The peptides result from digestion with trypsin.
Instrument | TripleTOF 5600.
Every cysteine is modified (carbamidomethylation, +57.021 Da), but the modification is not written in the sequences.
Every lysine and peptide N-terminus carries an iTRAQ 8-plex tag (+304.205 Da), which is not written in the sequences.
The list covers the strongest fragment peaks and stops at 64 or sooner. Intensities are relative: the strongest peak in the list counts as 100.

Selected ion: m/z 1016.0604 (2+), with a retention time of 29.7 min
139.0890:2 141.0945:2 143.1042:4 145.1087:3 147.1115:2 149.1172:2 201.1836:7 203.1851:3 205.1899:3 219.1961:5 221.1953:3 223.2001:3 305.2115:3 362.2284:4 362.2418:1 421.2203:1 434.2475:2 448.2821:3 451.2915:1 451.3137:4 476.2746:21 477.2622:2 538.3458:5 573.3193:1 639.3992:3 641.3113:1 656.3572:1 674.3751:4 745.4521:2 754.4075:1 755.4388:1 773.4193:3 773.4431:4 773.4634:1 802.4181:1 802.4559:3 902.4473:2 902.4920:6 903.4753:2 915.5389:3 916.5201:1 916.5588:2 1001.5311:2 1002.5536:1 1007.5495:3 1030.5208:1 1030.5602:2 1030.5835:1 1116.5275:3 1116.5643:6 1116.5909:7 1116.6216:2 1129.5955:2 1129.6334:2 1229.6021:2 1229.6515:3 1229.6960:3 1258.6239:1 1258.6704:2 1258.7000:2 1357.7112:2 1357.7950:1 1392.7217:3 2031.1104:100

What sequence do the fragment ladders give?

The precursor at m/z 1016.0604, charge 2+, has a neutral mass of 2030.106 Da.

y series from the C-terminal end, starting value H2O + H+ (19.018):
y1 451.3137: +432.2959 = K(+304.21)
y2 538.3458: +87.0321 = S
y3 639.3992: +101.0534 = T
y4 802.4559: +163.0567 = Y
y5 915.5389: +113.0830 = L/I
y6 1030.5835: +115.0446 = D
y7 1129.6334: +99.0499 = V
y8 1258.6704: +129.0370 = E
Difference between MH+ and the last y ion: 772.44 = a gap, left open

Start at 1.007 (a proton) and follow the b series from the N-terminus:
b1 362.2284: +361.2211 = G with the terminal +304.21
b2 476.2746: +114.0462 = N
b3 573.3193: +97.0447 = P
b4 674.3751: +101.0558 = T
b5 773.4431: +99.0680 = V
b6 902.4920: +129.0489 = E
b8 1116.5909: +214.0989 = a gap that may be D + V (this step gives no order)
b10 1392.7217: +276.1308 = a gap that may be E + F, or L/I + Y (this step gives no order)
Remainder from the last b ion to MH+ minus water: 620.38 = a gap, left open

The peptide assignment is GNPTVEVDLYTSK, for which the calculated mass is 2030.115 Da. Note that the steps do not separate L from I.

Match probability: 99%
Fragment matches: 305.2115 [intact tag]; 362.2284 [b1]; 448.2821 [a2]; 451.3137 [y1]; 476.2746 [b2]; 538.3458 [y2]; 573.3193 [b3]; 639.3992 [y3]; 641.3113 [int PTVEVD]; 656.3572 [b4-H2O]; 674.3751 [b4]; 755.4388 [b5-H2O]; 773.4431 [b5]; 802.4559 [y4]; 902.4920 [b6]; 915.5389 [y5]; 1001.5311 [b7]; 1007.5495 [prec-NH3++]; 1030.5835 [y6]; 1116.5909 [b8]; 1129.6334 [y7]; 1229.6515 [b9]; 1258.6704 [y8]; 1392.7217 [b10]; 2031.1104 [prec]